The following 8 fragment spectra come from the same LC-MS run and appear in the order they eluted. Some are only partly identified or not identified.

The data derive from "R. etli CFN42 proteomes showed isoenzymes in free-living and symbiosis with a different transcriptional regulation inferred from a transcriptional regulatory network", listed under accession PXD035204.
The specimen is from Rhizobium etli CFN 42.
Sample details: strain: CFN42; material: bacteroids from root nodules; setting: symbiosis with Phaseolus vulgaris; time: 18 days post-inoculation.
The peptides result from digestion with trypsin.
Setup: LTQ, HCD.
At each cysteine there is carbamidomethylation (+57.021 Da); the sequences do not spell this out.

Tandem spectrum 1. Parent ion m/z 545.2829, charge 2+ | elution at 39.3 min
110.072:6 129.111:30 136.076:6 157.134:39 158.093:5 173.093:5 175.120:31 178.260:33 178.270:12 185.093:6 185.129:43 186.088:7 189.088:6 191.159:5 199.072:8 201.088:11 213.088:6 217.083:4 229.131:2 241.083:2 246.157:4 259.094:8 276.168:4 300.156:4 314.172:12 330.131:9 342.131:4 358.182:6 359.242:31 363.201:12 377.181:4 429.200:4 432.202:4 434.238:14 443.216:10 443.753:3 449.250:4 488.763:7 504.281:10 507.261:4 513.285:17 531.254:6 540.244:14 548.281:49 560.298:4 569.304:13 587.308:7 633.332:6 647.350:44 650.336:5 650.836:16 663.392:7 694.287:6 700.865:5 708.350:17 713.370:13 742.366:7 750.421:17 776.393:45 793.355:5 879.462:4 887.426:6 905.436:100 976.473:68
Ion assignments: 905.436 (y8+), 976.473 (y9+), 548.281 (y5+), 776.393 (y7+), 647.350 (y6+), 185.129 (b2+), 157.134 (a2+), 175.120 (y1+), 434.238 (y4+), 363.201 (y3+), 314.172 (b3+), 201.088 (internal-AE), 443.216 (b4+), 330.131 (internal-AEE), 259.094 (internal-EE), 186.088 (internal-NA), 887.426 (y8-H2O+), 189.088 (internal-ST), 531.254 (y5-NH3+), 158.093 (y1-NH3+), 173.093 (internal-AE-CO), 276.168 (y2+), 429.200 (internal-AEEV), 241.083 (internal-EE-H2O)
Ranking:
- IAEEVNASTR, probability 99%

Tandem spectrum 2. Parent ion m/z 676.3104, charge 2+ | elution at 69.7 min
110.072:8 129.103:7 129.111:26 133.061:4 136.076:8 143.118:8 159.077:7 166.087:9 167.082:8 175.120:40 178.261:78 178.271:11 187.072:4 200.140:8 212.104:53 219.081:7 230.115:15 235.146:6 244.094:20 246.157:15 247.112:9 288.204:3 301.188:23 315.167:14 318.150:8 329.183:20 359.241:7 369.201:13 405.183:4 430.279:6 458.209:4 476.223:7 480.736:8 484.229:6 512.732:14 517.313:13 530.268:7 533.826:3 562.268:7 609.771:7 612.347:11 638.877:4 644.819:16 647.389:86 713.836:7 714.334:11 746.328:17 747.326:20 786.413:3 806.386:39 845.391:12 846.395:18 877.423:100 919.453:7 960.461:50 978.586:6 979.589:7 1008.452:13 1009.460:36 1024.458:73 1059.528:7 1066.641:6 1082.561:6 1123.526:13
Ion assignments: 175.120 (y1+), 1009.460 (y8+ isotope), 244.094 (b3+), 747.326 (y6+ isotope), 846.395 (y7+ isotope), 746.328 (y6+), 369.201 (y3+), 1008.452 (y8+), 845.391 (y7+), 136.076 (imm(Y)), 110.072 (imm(H)), 159.077 (a2+), 484.229 (y4+), 187.072 (b2+)
Ranking:
- GEGVYVFDDHGR via the M+1 peak, probability 90%

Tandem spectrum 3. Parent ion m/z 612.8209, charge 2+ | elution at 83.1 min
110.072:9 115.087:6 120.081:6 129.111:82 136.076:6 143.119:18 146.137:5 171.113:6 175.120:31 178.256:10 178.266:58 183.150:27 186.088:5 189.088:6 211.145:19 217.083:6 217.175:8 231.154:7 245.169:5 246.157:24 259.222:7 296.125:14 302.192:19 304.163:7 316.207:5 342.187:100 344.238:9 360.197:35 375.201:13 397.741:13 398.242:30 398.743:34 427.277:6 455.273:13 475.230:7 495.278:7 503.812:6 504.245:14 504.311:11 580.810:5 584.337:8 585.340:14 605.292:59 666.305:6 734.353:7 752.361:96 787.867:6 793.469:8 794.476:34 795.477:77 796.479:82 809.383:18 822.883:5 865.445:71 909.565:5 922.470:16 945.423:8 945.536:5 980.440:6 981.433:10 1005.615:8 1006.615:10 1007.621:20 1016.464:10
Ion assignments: -
Ranking: no confident match

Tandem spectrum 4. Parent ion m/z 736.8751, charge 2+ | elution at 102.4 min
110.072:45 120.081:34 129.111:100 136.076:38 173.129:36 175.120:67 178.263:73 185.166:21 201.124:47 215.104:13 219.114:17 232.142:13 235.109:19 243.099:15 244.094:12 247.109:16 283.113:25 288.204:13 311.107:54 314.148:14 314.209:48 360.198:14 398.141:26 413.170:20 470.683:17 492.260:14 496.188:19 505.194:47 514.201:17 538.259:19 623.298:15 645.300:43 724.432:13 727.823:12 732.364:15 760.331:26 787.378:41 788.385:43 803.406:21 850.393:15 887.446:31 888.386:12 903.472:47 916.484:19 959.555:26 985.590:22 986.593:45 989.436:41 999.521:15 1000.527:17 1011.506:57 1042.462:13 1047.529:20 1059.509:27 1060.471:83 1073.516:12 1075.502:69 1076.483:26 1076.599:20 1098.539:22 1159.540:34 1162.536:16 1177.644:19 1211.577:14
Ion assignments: 1060.471 (y9+), 175.120 (y1+), 314.209 (b3+), 201.124 (b2+), 645.300 (y5+), 989.436 (y8+), 136.076 (imm(Y)), 173.129 (a2+), 1159.540 (y10+), 760.331 (y6+), 1042.462 (y9-H2O+), 232.142 (y2+), 888.386 (y7+)
Ranking:
- SILVATQN(+0.98)SYYGR, probability 98%

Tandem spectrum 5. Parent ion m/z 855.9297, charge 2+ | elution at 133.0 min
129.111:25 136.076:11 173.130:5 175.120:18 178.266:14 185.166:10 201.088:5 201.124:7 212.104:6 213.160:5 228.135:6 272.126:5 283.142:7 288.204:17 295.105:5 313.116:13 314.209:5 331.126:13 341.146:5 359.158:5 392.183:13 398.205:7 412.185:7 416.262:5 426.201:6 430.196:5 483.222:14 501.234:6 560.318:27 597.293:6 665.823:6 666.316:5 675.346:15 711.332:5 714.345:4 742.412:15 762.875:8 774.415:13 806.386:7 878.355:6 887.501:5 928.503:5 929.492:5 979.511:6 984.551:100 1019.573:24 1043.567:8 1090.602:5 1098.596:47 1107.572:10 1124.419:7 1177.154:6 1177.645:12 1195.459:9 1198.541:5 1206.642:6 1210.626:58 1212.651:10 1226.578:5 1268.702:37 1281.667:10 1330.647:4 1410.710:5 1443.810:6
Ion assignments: 1210.626 (y10+), 175.120 (y1+), 288.204 (y2+), 742.412 (y6+), 483.222 (b6-H2O+), 1281.667 (y11+), 412.185 (b5-H2O+), 283.142 (b4-H2O+), 212.104 (b3-H2O+), 501.234 (b6+), 272.126 (internal-AEA), 928.503 (y7+), 1410.710 (y12+), 430.196 (b5+), 359.158 (internal-ASAE)
Ranking:
- AASAEAPANWPLEDIR, probability 90%

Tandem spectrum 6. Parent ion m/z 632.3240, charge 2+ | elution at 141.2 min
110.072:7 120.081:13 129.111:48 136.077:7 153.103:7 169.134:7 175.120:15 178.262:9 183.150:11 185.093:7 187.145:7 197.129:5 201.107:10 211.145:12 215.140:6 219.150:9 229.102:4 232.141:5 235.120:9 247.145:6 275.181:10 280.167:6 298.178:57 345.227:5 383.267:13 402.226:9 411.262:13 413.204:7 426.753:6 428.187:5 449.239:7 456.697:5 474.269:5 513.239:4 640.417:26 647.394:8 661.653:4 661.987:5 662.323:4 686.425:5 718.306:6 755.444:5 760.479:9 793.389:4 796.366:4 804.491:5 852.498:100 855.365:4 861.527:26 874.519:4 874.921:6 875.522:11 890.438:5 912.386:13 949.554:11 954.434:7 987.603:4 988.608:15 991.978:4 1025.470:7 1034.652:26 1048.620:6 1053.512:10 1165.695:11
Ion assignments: 175.120 (y1+), 211.145 (b2+), 183.150 (a2+), 1053.512 (y11+), 954.434 (y10+), 232.141 (y2+), 890.438 (y10-CH4SO+), 796.366 (y8+)
Ranking:
- PLVSATGSTAM(+15.99)GR, probability 65%

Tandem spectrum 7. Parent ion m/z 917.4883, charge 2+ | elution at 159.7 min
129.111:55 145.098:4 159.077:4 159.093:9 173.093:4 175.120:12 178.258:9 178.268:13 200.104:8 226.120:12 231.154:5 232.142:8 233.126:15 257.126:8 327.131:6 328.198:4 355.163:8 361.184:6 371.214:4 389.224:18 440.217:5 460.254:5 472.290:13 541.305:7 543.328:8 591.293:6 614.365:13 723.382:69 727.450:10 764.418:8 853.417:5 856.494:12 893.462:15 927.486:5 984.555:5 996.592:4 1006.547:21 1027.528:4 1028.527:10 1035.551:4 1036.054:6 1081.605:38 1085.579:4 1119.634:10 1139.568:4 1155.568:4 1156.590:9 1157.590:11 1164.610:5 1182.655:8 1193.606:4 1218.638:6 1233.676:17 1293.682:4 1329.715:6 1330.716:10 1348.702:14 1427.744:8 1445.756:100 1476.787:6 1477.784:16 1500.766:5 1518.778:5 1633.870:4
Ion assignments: -
Ranking: no confident match

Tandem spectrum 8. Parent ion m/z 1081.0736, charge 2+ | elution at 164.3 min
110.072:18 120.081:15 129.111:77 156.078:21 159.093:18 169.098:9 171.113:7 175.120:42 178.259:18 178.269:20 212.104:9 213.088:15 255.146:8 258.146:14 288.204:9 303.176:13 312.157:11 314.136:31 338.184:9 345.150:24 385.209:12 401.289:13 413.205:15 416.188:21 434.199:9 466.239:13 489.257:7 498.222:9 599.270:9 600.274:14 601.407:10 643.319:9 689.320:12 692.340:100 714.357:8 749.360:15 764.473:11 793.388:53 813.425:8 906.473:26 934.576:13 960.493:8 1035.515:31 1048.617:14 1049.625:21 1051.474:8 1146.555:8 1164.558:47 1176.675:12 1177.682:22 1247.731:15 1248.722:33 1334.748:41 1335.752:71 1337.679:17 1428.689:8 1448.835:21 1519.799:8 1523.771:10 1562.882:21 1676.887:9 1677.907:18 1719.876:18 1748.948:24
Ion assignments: 1335.752 (y12+ isotope), 175.120 (y1+), 1334.748 (y12+), 314.136 (b3+), 1177.682 (y10+ isotope), 1049.625 (y9+ isotope), 413.205 (b4+), 600.274 (b6+ isotope), 1048.617 (y9+), 934.576 (y8+), 401.289 (y3+), 1176.675 (y10+), 385.209 (a4+), 764.473 (y6+), 601.407 (y5+), 599.270 (b6+), 288.204 (y2+), 171.113 (a2+)
Ranking:
- TPDVADNLSAQNGLYTVLIR via the M+1 peak, probability 95%